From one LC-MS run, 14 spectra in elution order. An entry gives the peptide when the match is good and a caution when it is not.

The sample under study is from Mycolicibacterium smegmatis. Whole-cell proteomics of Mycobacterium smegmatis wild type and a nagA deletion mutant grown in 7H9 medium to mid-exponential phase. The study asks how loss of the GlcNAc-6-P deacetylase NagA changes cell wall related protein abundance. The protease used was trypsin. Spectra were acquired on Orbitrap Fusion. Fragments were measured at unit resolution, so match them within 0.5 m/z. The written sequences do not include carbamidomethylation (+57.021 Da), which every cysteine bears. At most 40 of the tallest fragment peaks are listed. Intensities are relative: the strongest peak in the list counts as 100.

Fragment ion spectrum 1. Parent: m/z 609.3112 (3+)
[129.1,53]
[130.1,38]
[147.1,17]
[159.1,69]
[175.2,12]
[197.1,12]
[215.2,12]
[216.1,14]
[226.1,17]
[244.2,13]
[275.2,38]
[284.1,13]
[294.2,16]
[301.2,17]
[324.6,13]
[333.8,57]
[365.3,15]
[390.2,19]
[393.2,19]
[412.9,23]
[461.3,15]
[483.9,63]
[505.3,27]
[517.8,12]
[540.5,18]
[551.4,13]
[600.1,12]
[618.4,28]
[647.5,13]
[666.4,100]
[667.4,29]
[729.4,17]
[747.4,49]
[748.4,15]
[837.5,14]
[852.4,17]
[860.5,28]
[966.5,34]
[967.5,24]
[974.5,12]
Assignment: RHVGTDWNIEIDDKK
Match probability: 99%
Peak annotations: a1 or y1-H2O 129.1, y1 147.1, imm W 159.1, b3^2 197.1, b4^2 226.1, y2 275.2, b2 294.2, b6^2 333.8, y3 390.2, b3 393.2, b8^2 483.9, y4 505.3, b9^2 540.5, b5 551.4, y5 618.4, b6 666.4, b6+i 667.4, y6-H2O 729.4, y6 747.4, y6+i 748.4, b7 852.4, y7 860.5, b8 966.5, b8+i 967.5, y8 974.5

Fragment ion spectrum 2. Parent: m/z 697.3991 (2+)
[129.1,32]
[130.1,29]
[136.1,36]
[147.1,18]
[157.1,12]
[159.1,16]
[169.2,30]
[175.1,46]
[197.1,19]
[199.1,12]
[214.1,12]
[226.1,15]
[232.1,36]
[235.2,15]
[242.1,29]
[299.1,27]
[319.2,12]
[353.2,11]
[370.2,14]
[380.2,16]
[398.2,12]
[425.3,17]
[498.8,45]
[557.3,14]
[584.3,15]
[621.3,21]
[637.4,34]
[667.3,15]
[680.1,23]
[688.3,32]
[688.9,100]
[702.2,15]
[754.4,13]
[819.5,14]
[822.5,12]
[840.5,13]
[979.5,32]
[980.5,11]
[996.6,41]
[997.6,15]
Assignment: QLGVPQPETLRR
Match probability: 90%
Peak annotations: y1-H2O 157.1, y1 175.1, a2 214.1, b2 242.1, b3 299.1, a4 370.2, b4-H2O 380.2, b4 398.2, y8^2 498.8, parent-H2O^2 688.3, y6-NH3 754.4, y8 996.6, y8+i 997.6

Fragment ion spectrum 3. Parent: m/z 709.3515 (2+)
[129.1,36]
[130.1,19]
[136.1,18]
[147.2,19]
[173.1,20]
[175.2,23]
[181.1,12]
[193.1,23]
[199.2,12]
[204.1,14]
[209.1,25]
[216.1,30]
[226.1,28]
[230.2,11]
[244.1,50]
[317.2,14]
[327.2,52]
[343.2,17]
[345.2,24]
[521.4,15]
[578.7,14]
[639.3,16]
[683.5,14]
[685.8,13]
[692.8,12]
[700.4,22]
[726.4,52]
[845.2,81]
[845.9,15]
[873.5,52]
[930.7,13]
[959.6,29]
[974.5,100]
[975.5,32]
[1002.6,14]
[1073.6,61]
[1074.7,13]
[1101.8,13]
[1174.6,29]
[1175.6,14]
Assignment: NETVTFSSTYIR
Match probability: 99%
Peak annotations: imm Y 136.1, y1 175.2, a2 216.1, b2-H2O 226.1, b2 244.1, a3 317.2, b3-H2O 327.2, b3 345.2, y5 639.3, parent-H2O^2 700.4, y6 726.4, y7 873.5, y8 974.5, y8+i 975.5, y9 1073.6, y9+i 1074.7, y10 1174.6, y10+i 1175.6

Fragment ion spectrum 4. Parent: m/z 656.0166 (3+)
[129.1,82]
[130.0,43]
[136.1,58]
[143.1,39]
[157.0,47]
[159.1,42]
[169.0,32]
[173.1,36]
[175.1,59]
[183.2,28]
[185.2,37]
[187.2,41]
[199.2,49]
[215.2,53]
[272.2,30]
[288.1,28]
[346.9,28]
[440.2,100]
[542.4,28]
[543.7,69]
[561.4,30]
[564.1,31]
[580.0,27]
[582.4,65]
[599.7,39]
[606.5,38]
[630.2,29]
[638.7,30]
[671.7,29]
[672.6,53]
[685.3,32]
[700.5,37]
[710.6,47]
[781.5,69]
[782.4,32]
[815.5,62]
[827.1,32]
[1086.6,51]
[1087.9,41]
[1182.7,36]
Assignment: ERSTLIDVDGVAQAAPAPR
Match probability: 99%
Peak annotations: y1 175.1, b3^2 187.2, y2 272.2, y7-H2O^2 346.9, y4 440.2, b10^2 543.7, y6 582.4, b6 700.5, y7 710.6, y8 781.5, y8+i 782.4, b7 815.5, b10 1086.6

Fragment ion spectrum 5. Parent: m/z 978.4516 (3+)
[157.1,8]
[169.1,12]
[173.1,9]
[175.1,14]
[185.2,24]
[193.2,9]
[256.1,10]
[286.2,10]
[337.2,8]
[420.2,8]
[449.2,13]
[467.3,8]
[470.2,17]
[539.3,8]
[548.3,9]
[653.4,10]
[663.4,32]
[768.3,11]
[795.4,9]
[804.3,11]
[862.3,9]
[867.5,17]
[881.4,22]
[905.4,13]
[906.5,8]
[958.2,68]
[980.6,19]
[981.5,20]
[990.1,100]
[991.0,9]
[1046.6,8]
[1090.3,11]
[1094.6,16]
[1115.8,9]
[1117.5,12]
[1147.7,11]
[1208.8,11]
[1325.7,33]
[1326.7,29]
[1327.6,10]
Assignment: LATPASVDSIPSSAM[Oxidation]QEDHVSMGWSSAR
Match probability: 90%
Peak annotations: y1-H2O or a2 157.1, y1 175.1, b2 185.2, b3 286.2, y4 420.2, y6 663.4, y8 881.4, y9 980.6, y18^2 990.1, y19^2 1046.6, y20^2 1090.3, y10 1117.5, y21^2 1147.7

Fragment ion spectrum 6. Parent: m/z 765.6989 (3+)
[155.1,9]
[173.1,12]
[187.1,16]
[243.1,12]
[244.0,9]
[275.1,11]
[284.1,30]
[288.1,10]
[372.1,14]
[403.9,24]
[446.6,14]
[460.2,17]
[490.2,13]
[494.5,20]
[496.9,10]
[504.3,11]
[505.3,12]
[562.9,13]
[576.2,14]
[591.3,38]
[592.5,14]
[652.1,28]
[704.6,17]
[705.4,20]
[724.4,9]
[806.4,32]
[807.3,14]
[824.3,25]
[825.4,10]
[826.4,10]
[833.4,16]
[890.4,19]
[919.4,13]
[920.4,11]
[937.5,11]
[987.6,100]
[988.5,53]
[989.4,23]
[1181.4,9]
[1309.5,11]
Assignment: HHDGEFTIADGQPGEITMALR
Match probability: 99%
Peak annotations: b2 275.1, y2 288.1, b3-H2O 372.1, y4 490.2, y9^2 494.5, b5 576.2, y5 591.3, y5+i 592.5, y6 704.6, b7-H2O 806.4, b7-H2O+i 807.3, b7 824.3, b7+i 825.4, y7 833.4, y8 890.4, b8-H2O 919.4, b8 937.5, y9 987.6, y9+i 988.5

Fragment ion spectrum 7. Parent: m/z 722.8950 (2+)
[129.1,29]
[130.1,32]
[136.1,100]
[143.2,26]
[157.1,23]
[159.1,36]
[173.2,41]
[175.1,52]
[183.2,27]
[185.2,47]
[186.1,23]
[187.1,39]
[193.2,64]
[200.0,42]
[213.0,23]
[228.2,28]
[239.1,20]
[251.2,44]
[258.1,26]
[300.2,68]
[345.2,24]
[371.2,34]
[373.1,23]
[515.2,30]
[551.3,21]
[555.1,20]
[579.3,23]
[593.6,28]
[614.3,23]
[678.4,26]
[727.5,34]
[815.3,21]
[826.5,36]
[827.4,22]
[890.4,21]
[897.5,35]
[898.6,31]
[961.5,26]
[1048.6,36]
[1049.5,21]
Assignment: GELALAVLVEQM[Oxidation]R
Match probability: 99%
Peak annotations: y1-H2O 157.1, a2 159.1, y1 175.1, b2 187.1, b3 300.2, b4 371.2, y4 579.3, y5 678.4, y7 890.4, y8 961.5

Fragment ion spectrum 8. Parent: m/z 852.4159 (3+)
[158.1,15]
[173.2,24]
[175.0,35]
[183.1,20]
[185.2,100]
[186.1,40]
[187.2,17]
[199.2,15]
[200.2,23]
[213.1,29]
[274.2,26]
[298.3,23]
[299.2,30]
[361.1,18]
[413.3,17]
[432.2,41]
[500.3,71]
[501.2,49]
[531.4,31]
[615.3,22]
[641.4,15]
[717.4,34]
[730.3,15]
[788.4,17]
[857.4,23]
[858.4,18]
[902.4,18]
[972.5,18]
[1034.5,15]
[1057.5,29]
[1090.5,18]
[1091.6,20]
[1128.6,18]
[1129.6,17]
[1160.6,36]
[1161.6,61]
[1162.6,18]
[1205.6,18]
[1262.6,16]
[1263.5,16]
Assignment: NAINSSVSQAVGDALAEAQNDPEVR
Match probability: 90%
Peak annotations: a2 or y1-NH3 158.1, y1 175.0, y2 274.2, b3 299.2, b4 413.3, y4 or b5 500.3, y5 615.3, y7 857.4, b10 972.5, y9 1057.5, b12 or y10 1128.6

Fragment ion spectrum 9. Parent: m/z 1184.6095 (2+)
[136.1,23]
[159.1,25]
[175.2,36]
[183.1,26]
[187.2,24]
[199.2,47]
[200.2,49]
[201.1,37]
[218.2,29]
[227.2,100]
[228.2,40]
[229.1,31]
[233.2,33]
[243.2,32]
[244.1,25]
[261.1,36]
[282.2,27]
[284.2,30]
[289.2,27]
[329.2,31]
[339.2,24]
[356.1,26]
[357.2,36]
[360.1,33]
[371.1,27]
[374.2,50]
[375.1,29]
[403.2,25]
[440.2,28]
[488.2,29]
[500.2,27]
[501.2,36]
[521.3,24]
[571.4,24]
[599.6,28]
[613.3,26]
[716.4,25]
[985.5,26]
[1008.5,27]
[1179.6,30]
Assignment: IIFIGSVSGMWGIGNQANYAAAK
Match probability: 60%
Peak annotations: imm Y 136.1, imm W 159.1, a2 199.2, y2-H2O 200.2, y2 218.2, b2 227.2, y3 289.2, b3-H2O 356.1, y4 360.1, b3 374.2, b6-H2O 613.3

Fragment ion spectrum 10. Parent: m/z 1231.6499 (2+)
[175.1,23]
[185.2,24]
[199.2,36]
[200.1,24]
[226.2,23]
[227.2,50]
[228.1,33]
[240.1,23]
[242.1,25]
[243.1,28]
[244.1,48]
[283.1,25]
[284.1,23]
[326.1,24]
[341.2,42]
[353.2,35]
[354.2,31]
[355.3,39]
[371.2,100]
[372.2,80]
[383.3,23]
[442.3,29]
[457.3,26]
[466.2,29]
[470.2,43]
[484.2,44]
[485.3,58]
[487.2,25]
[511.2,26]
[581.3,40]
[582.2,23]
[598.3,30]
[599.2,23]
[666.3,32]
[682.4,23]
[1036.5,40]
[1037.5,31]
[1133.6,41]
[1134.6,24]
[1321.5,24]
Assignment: LLNEQLTSELTAINQYFLHSK
Match probability: 90%
Peak annotations: a2 199.2, b2 227.2, b3 341.2, y3 371.2, a4 442.3, y4-H2O 466.2, b4 470.2, y4 484.2, b5-NH3 581.3, b5 598.3, y8 1036.5, y8+i 1037.5, y11 1321.5

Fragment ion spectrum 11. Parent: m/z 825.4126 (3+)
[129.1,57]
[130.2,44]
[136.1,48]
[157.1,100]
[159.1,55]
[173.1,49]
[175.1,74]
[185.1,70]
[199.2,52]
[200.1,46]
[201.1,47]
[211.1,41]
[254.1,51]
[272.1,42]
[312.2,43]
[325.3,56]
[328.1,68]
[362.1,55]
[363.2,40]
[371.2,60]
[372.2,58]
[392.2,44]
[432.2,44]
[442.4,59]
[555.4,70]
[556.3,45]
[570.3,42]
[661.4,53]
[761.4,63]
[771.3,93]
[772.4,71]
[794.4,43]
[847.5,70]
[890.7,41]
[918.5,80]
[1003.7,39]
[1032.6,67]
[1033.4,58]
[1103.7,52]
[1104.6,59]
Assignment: ALSAPETAAVMDDVANFTDIAPVR
Match probability: 90%
Peak annotations: a2 or y1-H2O 157.1, y1 175.1, b2 185.1, b3-H2O 254.1, y3 371.2, y4 442.4, y5 555.4, b12-H2O^2 570.3, y7 771.3, b9-H2O 794.4, y8 918.5, y9 1032.6, y10 1103.7

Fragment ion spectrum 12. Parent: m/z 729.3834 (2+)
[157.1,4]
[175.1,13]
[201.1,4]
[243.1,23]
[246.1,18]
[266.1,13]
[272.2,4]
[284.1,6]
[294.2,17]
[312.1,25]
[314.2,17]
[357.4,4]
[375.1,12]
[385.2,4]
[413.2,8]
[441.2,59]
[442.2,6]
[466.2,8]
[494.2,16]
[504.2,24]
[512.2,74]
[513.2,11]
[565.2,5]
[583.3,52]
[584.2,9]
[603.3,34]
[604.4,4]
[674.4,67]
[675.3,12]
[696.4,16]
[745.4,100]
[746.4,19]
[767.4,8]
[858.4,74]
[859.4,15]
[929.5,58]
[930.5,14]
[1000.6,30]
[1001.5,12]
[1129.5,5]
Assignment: QSLEAALAAVEEAR
Match probability: 99%
Peak annotations: y1-H2O 157.1, y1 175.1, y2 246.1, b3-NH3 312.1, y3 375.1, b4-NH3 441.2, b4-NH3+i 442.2, y4 504.2, b5-NH3 512.2, b5-NH3+i 513.2, y11^2 565.2, b6-NH3 583.3, b6-NH3+i 584.2, y5 603.3, y5+i 604.4, y6 674.4, y6+i 675.3, b7-NH3 696.4, y7 745.4, y7+i 746.4, b8-NH3 767.4, y8 858.4, y8+i 859.4, y9 929.5, y9+i 930.5, y10 1000.6, y10+i 1001.5, y11 1129.5

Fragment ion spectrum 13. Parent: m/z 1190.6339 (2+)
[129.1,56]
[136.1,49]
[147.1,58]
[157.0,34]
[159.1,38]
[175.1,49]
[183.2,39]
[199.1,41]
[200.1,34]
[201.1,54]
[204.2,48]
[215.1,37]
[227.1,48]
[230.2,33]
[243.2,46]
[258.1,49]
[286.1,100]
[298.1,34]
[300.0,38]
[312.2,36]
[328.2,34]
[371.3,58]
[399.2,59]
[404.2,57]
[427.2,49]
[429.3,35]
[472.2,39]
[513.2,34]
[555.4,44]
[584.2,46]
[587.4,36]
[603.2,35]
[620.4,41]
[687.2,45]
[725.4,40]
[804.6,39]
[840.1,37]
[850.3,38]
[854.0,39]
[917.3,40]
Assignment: DLGLLDPEKADAIIAAAGEIAEGK
Match probability: 60%
Peak annotations: y1 147.1, a2 201.1, y2 204.2, a3 258.1, b3 286.1, b4 399.2, y4 404.2

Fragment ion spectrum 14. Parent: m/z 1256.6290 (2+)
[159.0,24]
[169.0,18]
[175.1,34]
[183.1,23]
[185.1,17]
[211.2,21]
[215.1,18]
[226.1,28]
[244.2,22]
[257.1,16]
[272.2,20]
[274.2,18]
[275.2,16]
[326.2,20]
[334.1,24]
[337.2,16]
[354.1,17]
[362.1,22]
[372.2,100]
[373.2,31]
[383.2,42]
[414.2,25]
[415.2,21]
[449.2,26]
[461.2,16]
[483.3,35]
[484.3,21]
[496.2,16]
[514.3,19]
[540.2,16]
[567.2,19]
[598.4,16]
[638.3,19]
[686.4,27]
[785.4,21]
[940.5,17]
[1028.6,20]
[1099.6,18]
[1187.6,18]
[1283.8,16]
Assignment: VDFADDPIGDLAALWQVWQPQK
Match probability: 90%
Peak annotations: imm W 159.0, b2 215.1, y2-H2O 257.1, a3 334.1, y3-H2O 354.1, b3 362.1, y3 372.2, y3+i 373.2, y4-NH3 483.3, y5 686.4, y6 785.4, y8 1099.6, y10 1283.8